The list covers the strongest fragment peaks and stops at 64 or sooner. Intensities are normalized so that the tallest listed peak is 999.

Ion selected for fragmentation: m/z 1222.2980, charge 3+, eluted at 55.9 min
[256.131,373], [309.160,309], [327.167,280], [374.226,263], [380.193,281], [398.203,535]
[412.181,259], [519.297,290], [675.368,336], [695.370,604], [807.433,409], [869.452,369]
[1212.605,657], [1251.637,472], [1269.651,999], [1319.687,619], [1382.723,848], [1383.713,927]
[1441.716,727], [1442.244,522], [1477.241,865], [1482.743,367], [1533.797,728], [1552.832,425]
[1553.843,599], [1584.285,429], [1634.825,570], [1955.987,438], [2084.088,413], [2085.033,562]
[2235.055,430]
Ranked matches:
  TGPAATTLADGAAAEALVESSEVAVIGFFKDVESAAAK	90%
Modifications: none; Molecular formula: C161H258N40O57; Theoretical neutral mass: 3663.8520 Da; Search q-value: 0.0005; Observed mass: 3663.872 Da
What each peak is: 675.368 (y7+) | 1269.651 (y12+) | 1382.723 (y13+) | 1552.832 (y15+) | 1319.687 (y26++) | 1383.713 (y28++) | 256.131 (b3+) | 327.167 (b4+) | 398.203 (b5+) | 1482.743 (b17+) | 1251.637 (y12-H2O+) | 309.160 (b4-H2O+) | 380.193 (b5-H2O+) | 695.370 (b8-H2O+) | 1553.843 (y15+ isotope)

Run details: Biological source: Sus scrofa domesticus. Sample conditions: material: decellularized heart extracellular matrix hydrogel. Proteolysis: trypsin. Fragmentation: HCD; instrument: Q Exactive HF.